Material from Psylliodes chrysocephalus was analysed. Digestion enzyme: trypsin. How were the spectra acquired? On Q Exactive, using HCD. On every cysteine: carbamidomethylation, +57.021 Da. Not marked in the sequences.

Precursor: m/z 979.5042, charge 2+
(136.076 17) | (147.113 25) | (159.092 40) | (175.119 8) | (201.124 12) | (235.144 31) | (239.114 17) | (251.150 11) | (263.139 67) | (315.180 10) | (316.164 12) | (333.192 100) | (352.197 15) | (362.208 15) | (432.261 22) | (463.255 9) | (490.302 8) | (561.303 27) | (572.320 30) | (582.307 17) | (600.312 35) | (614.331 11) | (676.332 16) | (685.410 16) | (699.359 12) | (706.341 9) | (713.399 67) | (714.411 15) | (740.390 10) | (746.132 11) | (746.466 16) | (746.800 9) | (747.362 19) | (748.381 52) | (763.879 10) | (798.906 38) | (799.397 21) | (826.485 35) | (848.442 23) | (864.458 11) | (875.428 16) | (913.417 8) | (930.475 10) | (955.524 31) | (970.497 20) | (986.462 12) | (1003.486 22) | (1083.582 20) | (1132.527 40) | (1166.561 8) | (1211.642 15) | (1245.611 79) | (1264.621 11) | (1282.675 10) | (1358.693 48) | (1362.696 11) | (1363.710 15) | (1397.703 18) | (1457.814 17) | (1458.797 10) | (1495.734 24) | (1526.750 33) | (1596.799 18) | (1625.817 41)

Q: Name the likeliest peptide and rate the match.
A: VYVTHLLEQQADEVWK - 0.99

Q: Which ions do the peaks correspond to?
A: 147.113 [y1] | 333.192 [y2] | 432.261 [y3] | 561.303 [y4] | 676.332 [y5] | 747.362 [y6] | 875.428 [y7] | 1003.486 [y8] | 1132.527 [y9] | 1245.611 [y10] | 1358.693 [y11] | 748.381 [y12²⁺] | 1596.799 [y13] | 798.906 [y13²⁺] | 848.442 [y14²⁺] | 263.139 [b2] | 362.208 [b3] | 463.255 [b4] | 600.312 [b5] | 713.399 [b6] | 826.485 [b7] | 955.524 [b8] | 1083.582 [b9] | 1211.642 [b10] | 1282.675 [b11] | 1397.703 [b12] | 699.359 [b12²⁺] | 1526.750 [b13] | 763.879 [b13²⁺] | 1625.817 [b14] | 315.180 [y2-H2O] | 316.164 [y2-NH3] | 986.462 [y8-NH3] | 582.307 [b5-H2O] | 235.144 [a2] | 572.320 [a5] | 970.497 [precursor-H2O²⁺] | 201.124 [int. VT] | 239.114 [int. TH] | 251.150 [int. HL] | 352.197 [int. THL] | 136.076 [immonium Y] | 159.092 [immonium W]

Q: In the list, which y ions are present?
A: y1, y2, y3, y4, y5, y6, y7, y8, y9, y10, y11, y12, y13 and y14.

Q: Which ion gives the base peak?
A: m/z 333.192 is assigned as y2, that is, the last 2 residues (WK), charge 1+.

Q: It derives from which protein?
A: NADPH--cytochrome P450 reductase (PSYICH_LOCUS1634, A0A9P0CGC0), residues 623 to 638.

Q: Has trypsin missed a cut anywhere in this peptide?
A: No.